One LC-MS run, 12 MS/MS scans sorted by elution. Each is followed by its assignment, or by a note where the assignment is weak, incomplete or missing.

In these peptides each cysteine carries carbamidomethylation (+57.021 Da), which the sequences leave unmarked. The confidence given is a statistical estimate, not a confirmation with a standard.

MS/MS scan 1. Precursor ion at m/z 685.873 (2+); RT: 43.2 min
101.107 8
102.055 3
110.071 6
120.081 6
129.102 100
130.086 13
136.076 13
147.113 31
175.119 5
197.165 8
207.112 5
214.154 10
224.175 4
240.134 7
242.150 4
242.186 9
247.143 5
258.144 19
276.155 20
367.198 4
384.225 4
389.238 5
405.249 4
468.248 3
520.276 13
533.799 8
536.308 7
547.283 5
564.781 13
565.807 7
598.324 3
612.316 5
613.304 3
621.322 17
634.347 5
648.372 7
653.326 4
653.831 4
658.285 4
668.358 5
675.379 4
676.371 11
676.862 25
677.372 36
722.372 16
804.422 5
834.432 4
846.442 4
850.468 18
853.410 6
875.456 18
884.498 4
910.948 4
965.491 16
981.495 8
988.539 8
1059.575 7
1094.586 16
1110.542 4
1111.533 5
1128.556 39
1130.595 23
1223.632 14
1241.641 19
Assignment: KLYDKGEFIEK with an M+1 precursor
Confidence: confident, 99%
PTMs: none; Explained intensity: 68%; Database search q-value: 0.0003; Protein: Methionine--tRNA ligase (metG, A0AAQ0RR38)
Peak assignments: 101.107: a1, 102.055: imm. E, 120.081: imm. F, 129.102: y1-H2O, 130.086: y1-NH3, 136.076: imm. Y, 147.113: y1, 224.175: b2-H2O, 242.186: b2, 258.144: y2-H2O, 276.155: y2, 389.238: y3, 405.249: b3, 520.276: b4, 536.308: y4, 564.781: y9++, 612.316: b10++, 621.322: y10++, 648.372: b5, 676.371: precursor-H2O++, 676.862: precursor-NH3++, 722.372: y6, 834.432: b7, 850.468: y7, 965.491: y8, 981.495: b8, 1094.586: b9, 1110.542: y9-H2O, 1111.533: y9-NH3, 1128.556: y9, 1223.632: b10, 1241.641: y10

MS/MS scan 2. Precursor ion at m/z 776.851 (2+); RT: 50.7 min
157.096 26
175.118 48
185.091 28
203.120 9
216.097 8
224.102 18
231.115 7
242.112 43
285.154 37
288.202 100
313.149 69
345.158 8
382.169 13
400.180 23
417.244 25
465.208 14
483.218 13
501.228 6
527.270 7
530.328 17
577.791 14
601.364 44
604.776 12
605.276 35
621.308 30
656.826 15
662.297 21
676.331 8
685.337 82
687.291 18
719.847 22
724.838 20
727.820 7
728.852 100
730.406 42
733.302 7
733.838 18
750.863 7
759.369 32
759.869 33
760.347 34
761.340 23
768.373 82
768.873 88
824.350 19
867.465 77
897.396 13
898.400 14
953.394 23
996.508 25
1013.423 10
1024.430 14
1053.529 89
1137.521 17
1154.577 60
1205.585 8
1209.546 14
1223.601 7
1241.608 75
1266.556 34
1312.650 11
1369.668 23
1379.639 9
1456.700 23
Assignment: VMNPVDHPMGGGEGR
Confidence: likely, 65%
Peak assignments: 175.118: y1, 203.120: a2, 231.115: b2, 345.158: b3, 604.776: y12++, 897.396: y9, 898.400: y9 isotope

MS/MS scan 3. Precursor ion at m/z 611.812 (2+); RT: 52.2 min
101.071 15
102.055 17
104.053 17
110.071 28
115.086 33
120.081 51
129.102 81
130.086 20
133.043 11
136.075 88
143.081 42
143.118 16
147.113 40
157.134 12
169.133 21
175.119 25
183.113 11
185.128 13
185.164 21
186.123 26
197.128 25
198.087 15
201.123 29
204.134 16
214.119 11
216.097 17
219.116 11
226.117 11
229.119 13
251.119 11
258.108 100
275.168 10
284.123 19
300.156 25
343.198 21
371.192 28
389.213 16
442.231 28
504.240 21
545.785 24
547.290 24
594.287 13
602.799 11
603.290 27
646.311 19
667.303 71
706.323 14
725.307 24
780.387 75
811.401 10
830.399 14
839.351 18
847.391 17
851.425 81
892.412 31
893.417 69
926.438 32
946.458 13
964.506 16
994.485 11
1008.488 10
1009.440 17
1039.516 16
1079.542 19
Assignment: AADLAIYDNQK with an M+1 precursor
Confidence: confident, 99%
PTMs: none; Explained intensity: 54%; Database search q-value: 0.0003
Peak assignments: 101.071: imm. Q, 115.086: a2, 129.102: y1-H2O, 130.086: y1-NH3, 136.075: imm. Y, 143.081: b2, 147.113: y1, 157.134: internal-LA-CO, 185.128: internal-LA, 201.123: internal-DL-CO, 229.119: internal-DL, 258.108: b3, 275.168: y2, 300.156: internal-ADL, 343.198: a4, 371.192: b4, 389.213: y3, 442.231: b5, 504.240: y4, 602.799: precursor-NH3++, 667.303: y5, 780.387: y6, 851.425: y7, 964.506: y8, 1079.542: y9

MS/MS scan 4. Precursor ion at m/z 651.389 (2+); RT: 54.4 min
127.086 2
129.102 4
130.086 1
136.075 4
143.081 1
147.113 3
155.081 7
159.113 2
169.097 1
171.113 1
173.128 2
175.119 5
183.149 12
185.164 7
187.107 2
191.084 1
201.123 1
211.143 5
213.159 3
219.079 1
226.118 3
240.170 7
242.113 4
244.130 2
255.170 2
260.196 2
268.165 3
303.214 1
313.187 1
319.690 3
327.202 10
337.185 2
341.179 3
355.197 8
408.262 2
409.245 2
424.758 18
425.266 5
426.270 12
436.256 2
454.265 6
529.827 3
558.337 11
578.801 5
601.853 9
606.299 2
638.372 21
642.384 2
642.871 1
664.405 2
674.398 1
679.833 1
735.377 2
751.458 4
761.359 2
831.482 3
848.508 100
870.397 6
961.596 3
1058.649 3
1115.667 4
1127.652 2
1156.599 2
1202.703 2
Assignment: VSGPIPLPTHKR
Confidence: confident, 99%
PTMs: none; Explained intensity: 77%; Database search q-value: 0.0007
Peak assignments: 127.086: internal-GP-CO, 155.081: internal-GP, 159.113: a2, 169.097: b2-H2O, 175.119: y1, 183.149: internal-PI-CO, 187.107: b2, 211.143: internal-PI, 226.118: b3-H2O, 242.113: internal-SGP, 244.130: b3, 268.165: internal-GPI, 303.214: y2, 313.187: a4, 341.179: b4, 355.197: internal-SGPI, 409.245: internal-PLPT, 424.758: y7++, 426.270: a5, 436.256: b5-H2O, 454.265: b5, 529.827: y9++, 558.337: y10++, 601.853: y11++, 638.372: y5, 642.384: precursor-H2O++, 642.871: precursor-NH3++, 664.405: b7, 674.398: internal-PLPTHK, 751.458: y6, 831.482: y7-NH3, 848.508: y7, 961.596: y8, 1058.649: y9, 1115.667: y10, 1127.652: b11, 1202.703: y11

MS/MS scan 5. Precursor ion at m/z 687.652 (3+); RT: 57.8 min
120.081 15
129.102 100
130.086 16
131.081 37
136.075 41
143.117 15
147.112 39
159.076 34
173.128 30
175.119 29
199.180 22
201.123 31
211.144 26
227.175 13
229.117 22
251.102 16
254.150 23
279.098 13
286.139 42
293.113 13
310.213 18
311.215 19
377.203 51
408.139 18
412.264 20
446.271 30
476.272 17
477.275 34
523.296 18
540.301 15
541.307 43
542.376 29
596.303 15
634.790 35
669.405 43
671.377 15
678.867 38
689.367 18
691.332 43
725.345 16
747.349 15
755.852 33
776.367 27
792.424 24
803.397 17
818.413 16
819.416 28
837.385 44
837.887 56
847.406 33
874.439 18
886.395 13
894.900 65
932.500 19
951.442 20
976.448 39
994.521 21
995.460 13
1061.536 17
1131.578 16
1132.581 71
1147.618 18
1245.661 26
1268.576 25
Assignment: ASLDYELGDDQKEGTGSFK with an M+1 precursor
Confidence: confident, 99%
PTMs: none; Explained intensity: 40%; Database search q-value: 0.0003; Protein: DUF4434 domain-containing protein (DWX27_06690, A0AAQ0RSR7)
Peak assignments: 120.081: imm. F, 129.102: y1-H2O, 130.086: y1-NH3, 131.081: a2, 136.075: imm. Y, 147.112: y1, 159.076: b2, 254.150: b3-H2O, 286.139: internal-LGD, 408.139: internal-DYE, 596.303: y6, 634.790: y12++, 691.332: y13++, 725.345: y7, 755.852: y14++, 837.385: y15++, 837.887: y15++ isotope, 894.900: y16++, 951.442: y17++, 1268.576: y12

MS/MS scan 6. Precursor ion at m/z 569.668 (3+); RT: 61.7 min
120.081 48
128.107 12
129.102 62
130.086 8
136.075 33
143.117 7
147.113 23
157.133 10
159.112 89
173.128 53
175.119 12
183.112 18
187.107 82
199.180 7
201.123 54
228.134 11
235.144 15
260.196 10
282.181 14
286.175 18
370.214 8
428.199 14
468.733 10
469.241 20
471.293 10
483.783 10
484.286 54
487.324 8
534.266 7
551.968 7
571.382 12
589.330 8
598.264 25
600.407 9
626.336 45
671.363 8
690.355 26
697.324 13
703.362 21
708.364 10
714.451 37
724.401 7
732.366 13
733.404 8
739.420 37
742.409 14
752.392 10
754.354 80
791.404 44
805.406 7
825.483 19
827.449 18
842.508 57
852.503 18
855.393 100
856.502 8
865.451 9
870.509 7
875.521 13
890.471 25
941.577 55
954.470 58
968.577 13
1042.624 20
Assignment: KILADGGSIIIGSHLGR
Confidence: probable, 90%
PTMs: none; Explained intensity: 10%; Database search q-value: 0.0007
Peak assignments: 175.119: y1, 370.214: y7++, 626.336: y6, 724.401: b8-H2O, 733.404: y15++, 739.420: y7, 742.409: b8, 852.503: y8, 968.577: b10

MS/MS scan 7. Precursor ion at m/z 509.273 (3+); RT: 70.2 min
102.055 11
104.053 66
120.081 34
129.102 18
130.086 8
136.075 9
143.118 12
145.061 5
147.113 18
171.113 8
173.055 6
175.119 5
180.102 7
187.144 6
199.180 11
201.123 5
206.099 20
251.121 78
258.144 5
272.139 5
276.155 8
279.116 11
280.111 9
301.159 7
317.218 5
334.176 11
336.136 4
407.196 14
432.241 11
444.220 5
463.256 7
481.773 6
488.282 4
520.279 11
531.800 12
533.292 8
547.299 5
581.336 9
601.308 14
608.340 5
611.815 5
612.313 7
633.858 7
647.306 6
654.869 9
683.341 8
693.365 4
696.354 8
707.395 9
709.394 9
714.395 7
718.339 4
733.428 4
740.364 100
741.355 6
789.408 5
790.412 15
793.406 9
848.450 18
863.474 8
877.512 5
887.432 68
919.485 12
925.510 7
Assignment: ESFVRLPYTDGIK with an M+1 precursor
Confidence: confident, 99%
PTMs: none; Explained intensity: 26%; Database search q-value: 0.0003; Protein: Asparagine--tRNA ligase (asnS, A0A412XYM1)
Peak assignments: 102.055: a1, 120.081: imm. F, 129.102: y1-H2O, 130.086: y1-NH3, 136.075: imm. Y, 147.113: y1, 258.144: y5-H2O++, 301.159: b5-H2O++, 317.218: y3, 334.176: internal-SFV, 432.241: y4, 531.800: y9++, 533.292: y5, 581.336: y10++, 601.308: b5-H2O, 647.306: internal-PYTDGI, 654.869: y11++, 696.354: y6, 714.395: b6-H2O, 793.406: y7

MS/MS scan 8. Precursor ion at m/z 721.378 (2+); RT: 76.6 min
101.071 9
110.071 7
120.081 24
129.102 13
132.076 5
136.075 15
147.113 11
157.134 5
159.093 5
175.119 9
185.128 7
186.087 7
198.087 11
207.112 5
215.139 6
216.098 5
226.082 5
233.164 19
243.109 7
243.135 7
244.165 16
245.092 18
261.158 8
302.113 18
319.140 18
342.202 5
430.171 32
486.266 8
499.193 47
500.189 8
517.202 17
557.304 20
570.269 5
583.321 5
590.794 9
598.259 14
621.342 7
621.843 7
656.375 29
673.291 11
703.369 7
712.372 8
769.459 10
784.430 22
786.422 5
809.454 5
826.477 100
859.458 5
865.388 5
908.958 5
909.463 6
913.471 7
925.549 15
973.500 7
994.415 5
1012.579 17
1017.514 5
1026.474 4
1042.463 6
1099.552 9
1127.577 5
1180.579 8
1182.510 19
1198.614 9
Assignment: FN[Ammonia-loss]GQSVGIVANQPK
Confidence: possible, 60%
Also possible: FNGQ[Ammonia-loss]SVGIVANQPK (unlikely, 15%)
Peak assignments for the first candidate: 101.071: imm. Q, 120.081: imm. F, 129.102: y1-H2O, 147.113: y1, 186.087: internal-GQ, 198.087: internal-QS-H2O, 216.098: internal-QS, 243.109: internal-NQ, 244.165: y2, 245.092: b2, 302.113: b3, 430.171: b4, 486.266: y4, 499.193: b5-H2O, 517.202: b5, 557.304: y5, 598.259: b6-H2O, 656.375: y6, 673.291: b7, 712.372: precursor-H2O++, 769.459: y7, 809.454: y8-NH3, 826.477: y8, 925.549: y9, 1012.579: y10, 1180.579: b12-H2O

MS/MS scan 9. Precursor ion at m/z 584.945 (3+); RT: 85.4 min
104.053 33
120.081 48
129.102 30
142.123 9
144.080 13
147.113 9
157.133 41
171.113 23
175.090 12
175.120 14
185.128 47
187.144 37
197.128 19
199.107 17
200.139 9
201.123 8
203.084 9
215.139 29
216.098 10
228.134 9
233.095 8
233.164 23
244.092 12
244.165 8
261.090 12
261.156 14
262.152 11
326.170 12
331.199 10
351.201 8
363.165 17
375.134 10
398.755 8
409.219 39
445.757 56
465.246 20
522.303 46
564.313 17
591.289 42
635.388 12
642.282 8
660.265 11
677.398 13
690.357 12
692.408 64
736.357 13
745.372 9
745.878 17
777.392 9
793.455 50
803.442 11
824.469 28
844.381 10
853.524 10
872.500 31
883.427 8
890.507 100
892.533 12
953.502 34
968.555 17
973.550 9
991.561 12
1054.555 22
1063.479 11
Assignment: N[Deamidated]GAFSLVGGGDSVACVNK
Confidence: probable, 85%
PTMs: deamidation on N1; Explained intensity: 15%; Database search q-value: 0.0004
Peak assignments: 120.081: imm. F, 129.102: y1-H2O, 147.113: y1, 216.098: a3, 244.092: b3, 261.156: y2, 591.289: b6, 690.357: b7, 777.392: y7, 844.381: b10-NH3, 1063.479: b12

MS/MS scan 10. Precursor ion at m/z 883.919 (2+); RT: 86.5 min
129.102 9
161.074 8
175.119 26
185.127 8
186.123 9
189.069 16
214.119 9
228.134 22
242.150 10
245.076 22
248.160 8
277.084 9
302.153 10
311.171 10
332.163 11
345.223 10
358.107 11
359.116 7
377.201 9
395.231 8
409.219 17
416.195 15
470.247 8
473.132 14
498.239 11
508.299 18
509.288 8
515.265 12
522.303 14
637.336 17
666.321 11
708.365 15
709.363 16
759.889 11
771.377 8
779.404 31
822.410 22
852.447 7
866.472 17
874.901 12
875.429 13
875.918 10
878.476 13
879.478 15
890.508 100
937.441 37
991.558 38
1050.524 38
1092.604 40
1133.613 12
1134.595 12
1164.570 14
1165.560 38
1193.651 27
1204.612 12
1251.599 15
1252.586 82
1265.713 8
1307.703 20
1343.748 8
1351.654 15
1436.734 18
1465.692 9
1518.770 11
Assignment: GMLNVSDLN[Deamidated]GVNTFER
Confidence: confident, 99%
PTMs: deamidation on N9; Explained intensity: 31%; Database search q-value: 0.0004; Protein: dihydrouracil dehydrogenase (NAD(+)) (DW712_22425, A0A3E4I5F2)
Peak assignments: 161.074: a2, 175.119: y1, 189.069: b2, 302.153: b3, 416.195: b4, 498.239: b5-NH3, 515.265: b5, 666.321: y5, 822.410: y7, 937.441: y8, 1050.524: y9, 1165.560: y10, 1252.586: y11, 1351.654: y12, 1465.692: y13

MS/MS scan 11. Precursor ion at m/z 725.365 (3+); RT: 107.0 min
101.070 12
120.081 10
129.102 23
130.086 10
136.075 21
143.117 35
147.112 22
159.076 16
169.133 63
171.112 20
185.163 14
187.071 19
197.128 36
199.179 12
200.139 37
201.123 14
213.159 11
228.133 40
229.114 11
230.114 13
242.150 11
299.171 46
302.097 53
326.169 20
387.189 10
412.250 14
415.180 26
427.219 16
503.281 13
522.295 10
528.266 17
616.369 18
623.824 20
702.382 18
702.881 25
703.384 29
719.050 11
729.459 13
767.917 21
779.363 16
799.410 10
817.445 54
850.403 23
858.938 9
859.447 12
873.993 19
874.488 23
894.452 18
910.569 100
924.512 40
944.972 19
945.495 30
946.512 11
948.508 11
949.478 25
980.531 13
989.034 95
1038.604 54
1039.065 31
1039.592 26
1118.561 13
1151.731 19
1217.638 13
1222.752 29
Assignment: DADILIDDAANTSEIIEQVK with an M+1 precursor
Confidence: likely, 80%
Also possible: DADILIDDAAN[Deamidated]TSEIIEQVK (unlikely, 10%)
Protein: Polyphosphate kinase (ppk, A0A412YDD3)
Peak assignments for the first candidate: 101.070: imm. Q, 129.102: y1-H2O, 130.086: y1-NH3, 147.112: y1, 159.076: a2, 187.071: b2, 302.097: b3, 387.189: a4, 415.180: b4, 503.281: y4, 528.266: b5, 616.369: y5

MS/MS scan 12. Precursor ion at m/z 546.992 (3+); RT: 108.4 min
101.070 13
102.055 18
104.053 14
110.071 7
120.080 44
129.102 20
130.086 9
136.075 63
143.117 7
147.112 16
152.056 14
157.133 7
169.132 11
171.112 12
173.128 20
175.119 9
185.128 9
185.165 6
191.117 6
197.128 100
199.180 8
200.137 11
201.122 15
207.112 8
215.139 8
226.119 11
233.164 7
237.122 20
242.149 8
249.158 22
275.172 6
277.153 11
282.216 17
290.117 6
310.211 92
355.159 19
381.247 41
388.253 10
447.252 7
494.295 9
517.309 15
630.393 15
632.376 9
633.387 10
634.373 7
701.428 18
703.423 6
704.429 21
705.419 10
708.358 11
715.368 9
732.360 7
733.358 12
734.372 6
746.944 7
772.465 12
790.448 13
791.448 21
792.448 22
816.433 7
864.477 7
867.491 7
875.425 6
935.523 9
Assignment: TPPVVPIYAALQTLR
Confidence: probable, 95%
PTMs: none; Explained intensity: 20%; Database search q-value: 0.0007
Peak assignments: 101.070: imm. Q, 136.075: imm. Y, 171.112: a2, 175.119: y1, 494.295: b5, 517.309: y4, 630.393: y5, 701.428: y6, 704.429: b7, 772.465: y7, 867.491: b8, 935.523: y8

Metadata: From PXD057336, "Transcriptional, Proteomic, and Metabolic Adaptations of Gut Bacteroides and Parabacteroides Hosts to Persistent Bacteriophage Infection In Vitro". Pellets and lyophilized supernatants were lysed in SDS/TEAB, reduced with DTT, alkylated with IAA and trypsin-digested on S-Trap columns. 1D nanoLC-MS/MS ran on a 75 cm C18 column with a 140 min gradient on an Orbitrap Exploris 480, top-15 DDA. Enzyme used for proteolysis: trypsin. Acquisition: HCD on Orbitrap Exploris 480.